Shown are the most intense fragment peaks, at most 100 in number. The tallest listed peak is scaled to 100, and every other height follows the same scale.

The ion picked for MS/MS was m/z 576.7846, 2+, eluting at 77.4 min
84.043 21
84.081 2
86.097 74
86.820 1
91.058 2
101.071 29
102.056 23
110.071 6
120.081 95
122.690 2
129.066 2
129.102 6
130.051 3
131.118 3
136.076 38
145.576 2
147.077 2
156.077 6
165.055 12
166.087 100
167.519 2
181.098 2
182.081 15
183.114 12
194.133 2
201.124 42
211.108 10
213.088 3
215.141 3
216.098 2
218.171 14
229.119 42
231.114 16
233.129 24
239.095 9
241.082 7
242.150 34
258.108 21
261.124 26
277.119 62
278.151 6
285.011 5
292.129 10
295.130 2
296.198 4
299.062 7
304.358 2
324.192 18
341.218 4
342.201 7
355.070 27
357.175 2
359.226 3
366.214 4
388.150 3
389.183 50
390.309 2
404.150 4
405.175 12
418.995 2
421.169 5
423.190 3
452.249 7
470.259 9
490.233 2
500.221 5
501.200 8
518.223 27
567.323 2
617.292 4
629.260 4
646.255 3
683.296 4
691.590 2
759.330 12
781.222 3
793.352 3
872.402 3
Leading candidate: EVIQPYQEF [99%]
Precursor error: +4.1 ppm
From protein: Inositol hexakisphosphate and diphosphoinositol-pentakisphosphate kinase 1 (PPIP5K1, Q6PFW1)
Position in protein: 1378-1386
Taxon: Homo sapiens
Measured neutral mass: 1151.555 Da
Fragment ions: y1 166.087 | y2 295.130 | y3 423.190 | y5 683.296 | b2 229.119 | b3 342.201 | b4 470.259 | b5 567.323 | y2-H2O 277.119 | y3-H2O 405.175 | y6-H2O 793.352 | b2-H2O 211.108 | b3-H2O 324.192 | b4-H2O 452.249 | a1 102.056 | a2 201.124 | int. PY-CO 233.129 | int. IQ 242.150 | int. QE 258.108 | int. PY 261.124 | int. YQ 292.129 | int. VIQ 341.218 | int. QPY 389.183 | int. PYQE 518.223 | Imm-L/I 86.097 | Imm-Q 101.071 | Imm-F 120.081 | Imm-Y 136.076

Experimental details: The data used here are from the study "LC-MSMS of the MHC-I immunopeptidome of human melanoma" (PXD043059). Origin (species): Homo sapiens. Sample conditions: extract: MHC class I immunoprecipitated peptides. Undigested sample; no protease applied. Analysis was carried out on orbitrap.